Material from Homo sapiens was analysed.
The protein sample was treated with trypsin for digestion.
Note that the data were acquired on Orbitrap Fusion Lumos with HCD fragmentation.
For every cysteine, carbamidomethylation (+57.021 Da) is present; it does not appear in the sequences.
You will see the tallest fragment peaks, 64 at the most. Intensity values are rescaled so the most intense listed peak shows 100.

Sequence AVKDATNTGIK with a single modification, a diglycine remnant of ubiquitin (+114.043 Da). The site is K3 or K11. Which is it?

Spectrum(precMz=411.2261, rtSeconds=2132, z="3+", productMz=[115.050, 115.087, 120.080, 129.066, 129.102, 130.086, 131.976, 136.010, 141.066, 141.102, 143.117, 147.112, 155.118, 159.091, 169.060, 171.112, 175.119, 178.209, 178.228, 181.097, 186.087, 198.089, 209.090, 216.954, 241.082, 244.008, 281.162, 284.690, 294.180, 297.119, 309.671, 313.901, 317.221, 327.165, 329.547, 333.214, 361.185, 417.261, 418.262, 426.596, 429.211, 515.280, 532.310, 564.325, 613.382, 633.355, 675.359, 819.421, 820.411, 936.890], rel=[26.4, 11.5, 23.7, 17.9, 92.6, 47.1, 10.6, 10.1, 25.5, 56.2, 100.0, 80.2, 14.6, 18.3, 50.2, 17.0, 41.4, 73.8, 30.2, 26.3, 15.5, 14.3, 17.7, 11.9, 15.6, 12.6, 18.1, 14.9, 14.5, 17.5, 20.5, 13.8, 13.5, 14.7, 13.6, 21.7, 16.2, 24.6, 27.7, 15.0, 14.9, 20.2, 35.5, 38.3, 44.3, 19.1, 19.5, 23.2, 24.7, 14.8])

The site is K3, that is, AVK(gg)DATNTGIK. When tested against y1 at 147.112, y4 at 418.262 and y8 at 819.421, the placement at K3 holds and the placement at K11 does not.

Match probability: 0.99
Explained peaks:
- 147.11: y1
- 317.22: y3
- 418.26: y4
- 532.31: y5
- 633.36: y6
- 819.42: y8
- 171.11: b2
- 129.10: y1-H2O
- 130.09: y1-NH3
- 515.28: y5-NH3
- 143.12: a2
- 429.21: internal K(gg)DA